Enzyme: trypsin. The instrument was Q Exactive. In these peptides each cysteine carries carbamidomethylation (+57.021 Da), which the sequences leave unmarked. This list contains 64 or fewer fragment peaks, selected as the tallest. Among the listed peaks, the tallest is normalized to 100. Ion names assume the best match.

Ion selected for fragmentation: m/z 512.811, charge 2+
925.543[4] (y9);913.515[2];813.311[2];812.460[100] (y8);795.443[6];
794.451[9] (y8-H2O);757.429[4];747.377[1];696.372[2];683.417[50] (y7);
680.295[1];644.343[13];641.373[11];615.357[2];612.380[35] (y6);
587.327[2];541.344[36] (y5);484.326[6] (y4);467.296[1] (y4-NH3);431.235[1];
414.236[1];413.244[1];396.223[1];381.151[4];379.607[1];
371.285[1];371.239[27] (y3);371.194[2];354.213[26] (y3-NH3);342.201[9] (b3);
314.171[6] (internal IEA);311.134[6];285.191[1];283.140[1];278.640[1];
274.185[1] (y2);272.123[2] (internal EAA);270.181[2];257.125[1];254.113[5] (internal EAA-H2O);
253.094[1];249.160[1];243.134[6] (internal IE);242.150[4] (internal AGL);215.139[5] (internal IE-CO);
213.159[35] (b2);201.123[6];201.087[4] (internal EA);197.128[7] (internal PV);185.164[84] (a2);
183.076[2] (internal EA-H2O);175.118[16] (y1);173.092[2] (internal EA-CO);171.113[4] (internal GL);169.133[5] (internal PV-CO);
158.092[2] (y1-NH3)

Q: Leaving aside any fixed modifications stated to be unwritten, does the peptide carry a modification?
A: Nope.

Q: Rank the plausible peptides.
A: VIEAAGLPVR, 99%

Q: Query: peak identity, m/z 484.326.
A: m/z 484.326 is identified as y4, representing the last 4 residues (LPVR), charge 1+.

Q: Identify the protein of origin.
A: Carbamoyl phosphate synthase large chain (carB, P38100), residues 979 to 988.